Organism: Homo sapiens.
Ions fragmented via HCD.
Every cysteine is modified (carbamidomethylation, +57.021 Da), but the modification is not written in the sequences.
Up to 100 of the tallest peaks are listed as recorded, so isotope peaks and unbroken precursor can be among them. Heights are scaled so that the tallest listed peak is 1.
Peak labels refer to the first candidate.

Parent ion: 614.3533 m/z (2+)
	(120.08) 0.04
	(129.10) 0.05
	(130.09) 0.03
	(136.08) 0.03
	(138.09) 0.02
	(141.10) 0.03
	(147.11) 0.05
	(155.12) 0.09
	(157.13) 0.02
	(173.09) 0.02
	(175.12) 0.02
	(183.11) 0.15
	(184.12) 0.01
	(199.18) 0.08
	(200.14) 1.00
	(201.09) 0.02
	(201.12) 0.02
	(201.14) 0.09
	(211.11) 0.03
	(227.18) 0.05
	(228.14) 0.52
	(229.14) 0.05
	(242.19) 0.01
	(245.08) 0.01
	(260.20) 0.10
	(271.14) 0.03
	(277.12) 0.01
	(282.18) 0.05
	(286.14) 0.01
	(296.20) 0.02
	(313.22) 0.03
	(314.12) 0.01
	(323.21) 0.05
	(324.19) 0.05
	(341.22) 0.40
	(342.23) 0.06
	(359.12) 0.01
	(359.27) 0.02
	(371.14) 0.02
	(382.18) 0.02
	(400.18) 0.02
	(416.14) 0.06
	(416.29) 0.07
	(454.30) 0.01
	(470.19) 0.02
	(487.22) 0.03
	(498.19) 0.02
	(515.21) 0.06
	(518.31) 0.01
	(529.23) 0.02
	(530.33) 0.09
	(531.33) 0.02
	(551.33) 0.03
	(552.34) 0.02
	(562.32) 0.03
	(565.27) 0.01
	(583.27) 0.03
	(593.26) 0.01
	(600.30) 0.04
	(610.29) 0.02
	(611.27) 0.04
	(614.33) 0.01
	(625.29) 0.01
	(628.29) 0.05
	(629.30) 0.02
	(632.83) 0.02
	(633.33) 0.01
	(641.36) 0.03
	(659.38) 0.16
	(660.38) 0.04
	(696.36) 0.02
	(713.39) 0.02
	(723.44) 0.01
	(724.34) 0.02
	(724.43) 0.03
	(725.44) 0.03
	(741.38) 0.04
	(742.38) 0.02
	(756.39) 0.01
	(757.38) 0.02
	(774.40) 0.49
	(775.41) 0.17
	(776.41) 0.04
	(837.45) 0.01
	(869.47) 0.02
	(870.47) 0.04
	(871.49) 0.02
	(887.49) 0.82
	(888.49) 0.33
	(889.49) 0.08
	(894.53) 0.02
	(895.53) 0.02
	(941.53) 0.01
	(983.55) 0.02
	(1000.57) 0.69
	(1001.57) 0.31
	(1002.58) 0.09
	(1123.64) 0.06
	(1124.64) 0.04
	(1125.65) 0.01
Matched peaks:
mz,ion
147.11,y1 +K
260.20,y2 +L
359.27,y3 +V
416.29,y4 +G
530.33,y5 +N
659.38,y6 +E
774.40,y7 +D
887.49,y8 +L
1000.57,y9 +L
228.14,b2 +NL
341.22,b3 +L
454.30,b4 +L
129.10,y1-H2O
130.09,y1-NH3
242.19,y2-H2O
641.36,y6-H2O
756.39,y7-H2O
757.38,y7-NH3
870.47,y8-NH3
983.55,y9-NH3
211.11,b2-NH3
323.21,b3-H2O
324.19,b3-NH3
200.14,a2
313.22,a3
199.18,internal LL-CO
227.18,internal LL
245.08,internal DE
271.14,internal NGV
359.12,internal DEN
400.18,internal ENGV
416.14,internal DENG
201.14,a2 isotope
229.14,b2 isotope
342.23,b3 isotope
531.33,y5 isotope
660.38,y6 isotope
775.41,y7 isotope
776.41,y7 2nd isotope
888.49,y8 isotope
889.49,y8 2nd isotope
1001.57,y9 isotope
1002.58,y9 2nd isotope
Matches: {"NLLLDENGVLK": "99%"}
Elemental formula: C54H94N14O18
Calculated mass: 1226.6871 Da
Mass error: +4.1 ppm
Protein: Cyclin-dependent kinase 7 (CDK7, P50613)
Stretches of unproven order: N1-L2